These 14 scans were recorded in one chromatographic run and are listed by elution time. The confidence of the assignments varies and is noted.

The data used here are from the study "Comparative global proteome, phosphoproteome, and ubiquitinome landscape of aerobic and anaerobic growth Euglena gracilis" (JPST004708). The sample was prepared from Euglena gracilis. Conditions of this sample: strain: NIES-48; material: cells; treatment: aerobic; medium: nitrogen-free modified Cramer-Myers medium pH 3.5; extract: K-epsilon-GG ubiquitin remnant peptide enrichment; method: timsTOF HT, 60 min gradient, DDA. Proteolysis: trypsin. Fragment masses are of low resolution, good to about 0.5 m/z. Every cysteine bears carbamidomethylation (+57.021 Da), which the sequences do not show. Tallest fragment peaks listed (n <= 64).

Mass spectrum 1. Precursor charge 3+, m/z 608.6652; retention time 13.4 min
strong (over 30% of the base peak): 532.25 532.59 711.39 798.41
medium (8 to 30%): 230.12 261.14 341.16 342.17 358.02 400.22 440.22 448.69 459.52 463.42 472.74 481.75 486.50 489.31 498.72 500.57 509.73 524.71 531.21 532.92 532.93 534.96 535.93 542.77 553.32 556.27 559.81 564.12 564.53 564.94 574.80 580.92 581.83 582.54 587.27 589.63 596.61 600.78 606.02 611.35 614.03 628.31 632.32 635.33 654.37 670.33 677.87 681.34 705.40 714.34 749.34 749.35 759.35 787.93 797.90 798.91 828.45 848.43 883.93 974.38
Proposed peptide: TKPHINIGTIGHVDHGK [probable]
PTMs: none | Mass error: -3.5 ppm | Cleavages seen: 5 of 16 | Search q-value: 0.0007 | Order taken from the database: T1-K2, P3-T9, G11-H12, V13-D14, H15-K17
Peak identities: 341.16 (y3), 749.35 (y7), 798.41 (y15^2+), 532.25 (y15^3+), 230.12 (b2), 481.75 (b9^2+), 635.33 (b12^2+)

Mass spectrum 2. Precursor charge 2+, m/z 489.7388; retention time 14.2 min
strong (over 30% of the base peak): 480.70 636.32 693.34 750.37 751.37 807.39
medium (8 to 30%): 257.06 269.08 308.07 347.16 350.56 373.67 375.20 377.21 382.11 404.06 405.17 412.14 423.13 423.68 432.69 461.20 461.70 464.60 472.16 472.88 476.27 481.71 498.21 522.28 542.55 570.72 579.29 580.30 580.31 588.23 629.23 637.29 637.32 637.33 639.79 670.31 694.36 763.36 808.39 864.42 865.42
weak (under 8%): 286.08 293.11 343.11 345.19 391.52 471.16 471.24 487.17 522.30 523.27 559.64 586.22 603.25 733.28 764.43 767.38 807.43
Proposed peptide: GGGGGGGGFLSR [confident]
PTMs: none | Mass error: -4.9 ppm | Cleavages seen: 9 of 11 | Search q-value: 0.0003 | Order taken from the database: L10-R12
Peak identities: 375.20 (y3), 522.28 (y4), 579.29 (y5), 636.32 (y6), 693.34 (y7), 347.16 (y7^2+), 750.37 (y8), 807.39 (y9), 864.42 (y10), 432.69 (y10^2+), 461.20 (y11^2+), 286.08 (b5), 343.11 (b6), 733.28 (y8-17), 382.11 (b7-18), 586.22 (b9-18), 480.70 (precursor-18^2+), 637.29 (y6 iso1), 694.36 (y7 iso1), 865.42 (y10 iso1)

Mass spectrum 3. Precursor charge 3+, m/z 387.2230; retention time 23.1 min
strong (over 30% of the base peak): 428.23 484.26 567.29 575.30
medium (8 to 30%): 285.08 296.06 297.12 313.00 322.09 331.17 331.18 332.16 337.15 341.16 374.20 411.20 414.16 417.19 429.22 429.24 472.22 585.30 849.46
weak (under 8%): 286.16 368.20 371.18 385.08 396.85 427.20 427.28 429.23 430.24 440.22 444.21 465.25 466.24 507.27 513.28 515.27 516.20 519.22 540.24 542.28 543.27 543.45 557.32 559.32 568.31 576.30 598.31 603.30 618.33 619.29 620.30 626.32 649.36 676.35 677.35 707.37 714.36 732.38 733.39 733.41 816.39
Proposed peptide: K(gg)AGLTFPVGR [confident]
PTMs: a diglycine remnant of ubiquitin on K1 | Mass error: -3.2 ppm | Cleavages seen: 5 of 9 | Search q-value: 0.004 | Order taken from the database: K1-G3, V8-R10
Peak identities: 331.18 (y3), 428.23 (y4), 575.30 (y5), 676.35 (y6), 371.18 (b3), 484.26 (b4), 585.30 (b5), 732.38 (b6), 411.20 (y4-17), 296.06 (b2-18), 567.29 (b5-18), 714.36 (b6-18), 429.22 (y4 iso1), 576.30 (y5 iso1)

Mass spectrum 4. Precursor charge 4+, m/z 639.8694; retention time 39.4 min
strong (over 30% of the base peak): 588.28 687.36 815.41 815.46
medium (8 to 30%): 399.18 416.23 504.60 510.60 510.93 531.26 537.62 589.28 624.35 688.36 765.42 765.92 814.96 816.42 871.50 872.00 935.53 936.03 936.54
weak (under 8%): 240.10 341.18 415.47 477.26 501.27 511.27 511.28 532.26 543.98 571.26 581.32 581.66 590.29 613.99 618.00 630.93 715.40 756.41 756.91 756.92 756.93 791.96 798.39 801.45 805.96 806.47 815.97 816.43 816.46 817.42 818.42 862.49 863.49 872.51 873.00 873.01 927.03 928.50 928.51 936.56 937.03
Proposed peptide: KYRQELKIVNVGTVLQVGDGIAR [confident]
PTMs: none | Mass error: -2.4 ppm | Cleavages seen: 8 of 22 | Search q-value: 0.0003 | Order taken from the database: K1-L6, K7-T13, G20-R23
Peak identities: 416.23 (y4), 531.26 (y5), 588.28 (y6), 687.36 (y7), 815.46 (y8), 818.42 (b6), 765.42 (b13^2+), 510.60 (b13^3+), 814.96 (b14^2+), 871.50 (b15^2+), 936.03 (b16^2+), 624.35 (b16^3+), 341.18 (y3-18), 399.18 (y4-17), 571.26 (y6-17), 798.39 (y8-17), 532.26 (y5 iso1), 589.28 (y6 iso1)

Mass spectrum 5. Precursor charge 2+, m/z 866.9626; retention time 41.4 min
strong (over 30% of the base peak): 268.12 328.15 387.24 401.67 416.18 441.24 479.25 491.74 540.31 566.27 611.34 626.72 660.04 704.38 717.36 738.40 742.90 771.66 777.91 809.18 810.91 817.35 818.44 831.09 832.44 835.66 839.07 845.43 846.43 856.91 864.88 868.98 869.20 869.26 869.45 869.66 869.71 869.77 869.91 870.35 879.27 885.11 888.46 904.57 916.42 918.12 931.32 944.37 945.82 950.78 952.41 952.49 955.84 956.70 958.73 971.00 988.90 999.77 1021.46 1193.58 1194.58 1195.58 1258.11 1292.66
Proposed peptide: ILDVVYNATNNELVR [probable]
PTMs: none | Mass error: -2.8 ppm | Cleavages seen: 5 of 14 | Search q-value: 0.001 | Order taken from the database: I1-V4, Y6-N7, T9-E12, L13-R15
Peak identities: 387.24 (y3), 845.43 (y7), 916.42 (y8), 1193.58 (y10), 1292.66 (y11), 441.24 (b4), 540.31 (b5), 817.35 (b7), 888.46 (b8)

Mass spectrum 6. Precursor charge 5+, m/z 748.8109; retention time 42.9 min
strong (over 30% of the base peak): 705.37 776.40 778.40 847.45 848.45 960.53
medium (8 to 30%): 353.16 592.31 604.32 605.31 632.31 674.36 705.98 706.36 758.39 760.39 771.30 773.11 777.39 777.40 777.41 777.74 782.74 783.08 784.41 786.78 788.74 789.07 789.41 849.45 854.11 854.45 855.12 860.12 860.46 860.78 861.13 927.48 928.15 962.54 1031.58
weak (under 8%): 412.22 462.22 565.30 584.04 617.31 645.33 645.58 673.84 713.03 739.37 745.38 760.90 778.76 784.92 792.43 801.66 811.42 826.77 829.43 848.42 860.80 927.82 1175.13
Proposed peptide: TKPHINIGTIGHVDHGKTTLTAAITMALAATGNSKAK [probable]
PTMs: none | Mass error: -0.6 ppm | Cleavages seen: 10 of 36 | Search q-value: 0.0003 | Order taken from the database: T1-T9, I10-A23, G32-K37
Peak identities: 604.32 (y6), 705.37 (y7), 353.16 (y7^2+), 776.40 (y8), 847.45 (y9), 960.53 (y10), 1031.58 (y11), 632.31 (y13^2+), 962.54 (b9), 789.07 (b23^3+), 860.46 (b25^3+), 758.39 (y8-18), 829.43 (y9-18), 674.36 (b6-17), 777.39 (y8 iso1), 848.42 (y9 iso1)

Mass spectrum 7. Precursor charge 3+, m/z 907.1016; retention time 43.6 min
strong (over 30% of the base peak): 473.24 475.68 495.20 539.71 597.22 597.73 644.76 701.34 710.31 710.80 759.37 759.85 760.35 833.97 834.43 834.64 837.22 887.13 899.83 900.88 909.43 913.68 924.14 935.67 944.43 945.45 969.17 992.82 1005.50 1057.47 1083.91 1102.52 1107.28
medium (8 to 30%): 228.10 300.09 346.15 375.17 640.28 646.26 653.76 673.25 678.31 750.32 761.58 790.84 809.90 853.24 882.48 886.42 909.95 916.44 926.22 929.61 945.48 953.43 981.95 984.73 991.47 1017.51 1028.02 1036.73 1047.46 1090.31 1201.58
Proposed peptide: NM(ox)ITGAAQM(ox)DGAILVVSAADGPMPQTK [possible]
Peak identities: 473.24 (y4), 701.34 (y6), 944.43 (y9), 1102.52 (y11), 1201.58 (y12), 375.17 (b3), 653.76 (b13^2+), 710.31 (b14^2+), 759.85 (b15^2+), 853.24 (b17^2+), 924.14 (b19^2+), 981.95 (b20^2+), 1047.46 (b10-18)

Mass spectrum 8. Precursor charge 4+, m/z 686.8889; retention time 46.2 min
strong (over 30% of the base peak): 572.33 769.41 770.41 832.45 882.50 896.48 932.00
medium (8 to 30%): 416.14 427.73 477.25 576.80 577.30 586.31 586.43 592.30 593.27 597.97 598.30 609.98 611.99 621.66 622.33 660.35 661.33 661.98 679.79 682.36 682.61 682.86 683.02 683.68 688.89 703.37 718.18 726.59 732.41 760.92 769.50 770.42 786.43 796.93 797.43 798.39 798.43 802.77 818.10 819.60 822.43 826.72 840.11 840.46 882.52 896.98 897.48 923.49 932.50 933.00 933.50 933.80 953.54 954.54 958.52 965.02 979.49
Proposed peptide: VANRGLSAIAQAESLRYKLMGGLAVR [confident]
PTMs: none | Mass error: -0.5 ppm | Cleavages seen: 9 of 25 | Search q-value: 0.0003 | Order taken from the database: V1-A8, E13-R16, Y17-K18, G21-R26
Peak identities: 572.33 (y6), 703.37 (y7), 796.93 (y14^2+), 832.45 (y15^2+), 896.48 (y16^2+), 932.00 (y17^2+), 769.41 (b8), 882.50 (b9), 953.54 (b10), 477.25 (b10^2+), 576.80 (b12^2+), 819.60 (b16^2+), 965.02 (b18^2+), 732.41 (y13^2+ or b15-18^2+)

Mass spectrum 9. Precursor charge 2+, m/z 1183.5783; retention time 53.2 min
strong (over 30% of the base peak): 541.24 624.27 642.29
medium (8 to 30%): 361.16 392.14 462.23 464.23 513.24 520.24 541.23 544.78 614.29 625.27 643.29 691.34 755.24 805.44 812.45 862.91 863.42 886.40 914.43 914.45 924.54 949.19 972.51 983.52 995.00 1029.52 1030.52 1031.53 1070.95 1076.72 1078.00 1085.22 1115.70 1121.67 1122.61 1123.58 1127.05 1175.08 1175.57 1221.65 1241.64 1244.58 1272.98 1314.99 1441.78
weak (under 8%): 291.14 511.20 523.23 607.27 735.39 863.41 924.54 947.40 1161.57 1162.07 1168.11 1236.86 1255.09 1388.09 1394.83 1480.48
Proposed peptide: LTYYTPDYQVSETDILAAFR [probable]
PTMs: none | Mass error: -2.4 ppm | Cleavages seen: 9 of 19 | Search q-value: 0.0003 | Order taken from the database: P6-Q9, S11-T13, D14-L16, A17-R20
Peak identities: 464.23 (y4), 805.44 (y7), 1122.61 (y10), 1221.65 (y11), 862.91 (y15^2+), 995.00 (y17^2+), 1076.72 (y18^2+), 1127.05 (y19^2+), 541.24 (b4), 642.29 (b5), 1244.58 (b10), 523.23 (b4-18), 624.27 (b5-18), 513.24 (a4), 614.29 (a5), 625.27 (b5-18 iso1), 643.29 (b5 iso1)

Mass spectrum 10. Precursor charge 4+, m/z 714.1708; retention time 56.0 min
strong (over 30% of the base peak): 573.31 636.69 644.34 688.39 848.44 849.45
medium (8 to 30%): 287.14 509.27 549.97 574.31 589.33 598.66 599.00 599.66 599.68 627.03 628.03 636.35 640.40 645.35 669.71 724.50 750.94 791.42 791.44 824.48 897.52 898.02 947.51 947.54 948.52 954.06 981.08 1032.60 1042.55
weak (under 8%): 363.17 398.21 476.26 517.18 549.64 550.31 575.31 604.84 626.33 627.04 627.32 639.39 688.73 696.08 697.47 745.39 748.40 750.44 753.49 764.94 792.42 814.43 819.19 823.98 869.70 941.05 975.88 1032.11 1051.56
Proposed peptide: KLAVNLIPFPRLHFFLVGFAPLTSR [confident]
PTMs: none | Mass error: -1.4 ppm | Cleavages seen: 12 of 24 | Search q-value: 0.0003 | Order taken from the database: K1-L6, P8-H13, T23-R25
Peak identities: 363.17 (y3), 476.26 (y4), 573.31 (y5), 287.14 (y5^2+), 644.34 (y6), 791.42 (y7), 848.44 (y8), 947.51 (y9), 1051.56 (y18^2+), 639.39 (b6), 750.94 (b13^2+), 824.48 (b14^2+), 549.97 (b14^3+), 898.02 (b15^2+), 599.00 (b15^3+), 954.06 (b16^2+), 636.69 (b16^3+), 1032.60 (b18^2+), 688.39 (b18^3+), 626.33 (y6-18), 509.27 (b5-17), 724.50 (a7), 1042.55 (y10-18 or y18-18^2+), 574.31 (y5 iso1), 645.35 (y6 iso1)

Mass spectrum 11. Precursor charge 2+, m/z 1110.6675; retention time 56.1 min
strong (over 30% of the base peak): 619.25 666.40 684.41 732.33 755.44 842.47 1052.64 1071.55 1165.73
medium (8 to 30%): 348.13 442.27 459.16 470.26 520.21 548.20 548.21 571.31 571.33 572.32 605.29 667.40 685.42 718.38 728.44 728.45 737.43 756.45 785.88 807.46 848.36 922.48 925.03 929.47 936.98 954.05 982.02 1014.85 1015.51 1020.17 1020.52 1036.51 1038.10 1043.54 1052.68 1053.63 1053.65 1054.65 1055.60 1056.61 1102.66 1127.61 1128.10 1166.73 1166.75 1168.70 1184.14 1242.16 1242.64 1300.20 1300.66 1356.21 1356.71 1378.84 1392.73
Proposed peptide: LLSGVTIASGGVLPNIQQVLLK [probable]
PTMs: none | Mass error: -2.2 ppm | Cleavages seen: 9 of 21 | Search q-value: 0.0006 | Order taken from the database: L1-S3, G4-V5, G10-V12, P14-I16, Q17-K22
Peak identities: 728.45 (y6), 1052.64 (y9), 1165.73 (y10), 1378.84 (y13), 954.05 (y19^2+), 470.26 (b5), 571.31 (b6), 684.41 (b7), 755.44 (b8), 842.47 (b9), 1168.70 (b13), 666.40 (b7-18), 737.43 (b8-18), 442.27 (a5), 667.40 (b7-18 iso1), 685.42 (b7 iso1), 756.45 (b8 iso1), 1166.73 (y10 iso1)

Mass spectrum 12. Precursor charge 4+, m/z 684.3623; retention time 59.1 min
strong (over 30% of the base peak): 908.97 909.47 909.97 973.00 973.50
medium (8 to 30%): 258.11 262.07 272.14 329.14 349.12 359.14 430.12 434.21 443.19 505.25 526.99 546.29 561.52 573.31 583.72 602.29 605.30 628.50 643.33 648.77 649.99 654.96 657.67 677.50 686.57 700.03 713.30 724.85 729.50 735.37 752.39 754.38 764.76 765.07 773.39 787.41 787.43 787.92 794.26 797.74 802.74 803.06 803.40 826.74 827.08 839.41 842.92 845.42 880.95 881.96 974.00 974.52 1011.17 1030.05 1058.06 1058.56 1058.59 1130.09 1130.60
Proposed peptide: GTVAFGSGLQGWAFTLVRFARMYAK [probable]
PTMs: none | Mass error: -0.5 ppm | Cleavages seen: 9 of 24 | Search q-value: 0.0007 | Order taken from the database: G1-V3, G6-S7, G11-W12, A13-L16, V17-K25
Peak identities: 787.41 (y13^2+), 908.97 (y15^2+), 973.50 (y16^2+), 1058.06 (y18^2+), 1130.09 (y20^2+), 258.11 (b3), 329.14 (b4), 677.50 (b8), 797.74 (b16^2+), 602.29 (b7-18)

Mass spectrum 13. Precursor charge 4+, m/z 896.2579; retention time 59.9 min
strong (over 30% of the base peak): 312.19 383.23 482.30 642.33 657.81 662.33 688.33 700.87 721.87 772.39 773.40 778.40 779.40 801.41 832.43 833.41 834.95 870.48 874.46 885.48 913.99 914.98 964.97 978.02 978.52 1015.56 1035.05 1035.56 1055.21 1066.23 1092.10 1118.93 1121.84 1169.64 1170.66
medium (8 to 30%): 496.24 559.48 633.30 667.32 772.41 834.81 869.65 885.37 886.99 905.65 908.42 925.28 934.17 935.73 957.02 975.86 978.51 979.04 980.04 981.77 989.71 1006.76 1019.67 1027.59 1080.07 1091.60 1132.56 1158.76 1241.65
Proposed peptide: VLVAVYDALATQGVLLEGTLLKPNMVTPGVDSGIK [probable]
PTMs: none | Mass error: +6.6 ppm | Cleavages seen: 16 of 34 | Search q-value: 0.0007 | Order taken from the database: V1-V3, D7-A10, T11-Q12, G13-V14, P23-T27, P28-K35
Peak identities: 772.39 (y8), 657.81 (y13^2+), 721.87 (y14^2+), 778.40 (y15^2+), 834.95 (y16^2+), 885.48 (y17^2+), 913.99 (y18^2+), 978.52 (y19^2+), 1035.05 (y20^2+), 1092.10 (y21^2+), 1169.64 (y23^2+), 980.04 (y29^3+), 312.19 (b3), 383.23 (b4), 482.30 (b5), 1015.56 (b10), 869.65 (b17-18^2+)

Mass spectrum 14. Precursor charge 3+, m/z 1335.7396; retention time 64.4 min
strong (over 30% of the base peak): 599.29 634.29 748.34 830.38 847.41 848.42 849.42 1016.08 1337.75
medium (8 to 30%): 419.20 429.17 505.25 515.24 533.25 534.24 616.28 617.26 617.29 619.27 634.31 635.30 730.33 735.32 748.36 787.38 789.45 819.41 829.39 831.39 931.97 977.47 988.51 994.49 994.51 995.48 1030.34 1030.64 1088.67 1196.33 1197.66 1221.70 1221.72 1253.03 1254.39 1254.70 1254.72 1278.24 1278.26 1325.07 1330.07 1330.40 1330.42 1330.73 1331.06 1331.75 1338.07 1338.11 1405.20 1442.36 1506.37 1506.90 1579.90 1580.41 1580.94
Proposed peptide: TFGINTNVFETNIINLAIVVGTLFYYGKLTLSDLLK [probable]
PTMs: none | Mass error: +1.4 ppm | Cleavages seen: 11 of 35 | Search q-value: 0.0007 | Order taken from the database: T1-I4, E10-I13, N15-I18, V19-G27, K28-L29, T30-K36
Peak identities: 789.45 (y7), 1030.64 (y9), 1016.08 (y18^2+), 1221.70 (y22^2+), 1278.24 (y23^2+), 1506.37 (y27^2+), 1579.90 (y28^2+), 419.20 (b4), 533.25 (b5), 634.29 (b6), 748.34 (b7), 847.41 (b8), 994.49 (b9), 988.51 (b18^2+), 515.24 (b5-18), 616.28 (b6-18), 730.33 (b7-18), 829.39 (b8-18), 830.38 (b8-17), 977.47 (b9-17), 505.25 (a5), 819.41 (a8), 534.24 (b5 iso1), 831.39 (b8-17 iso1)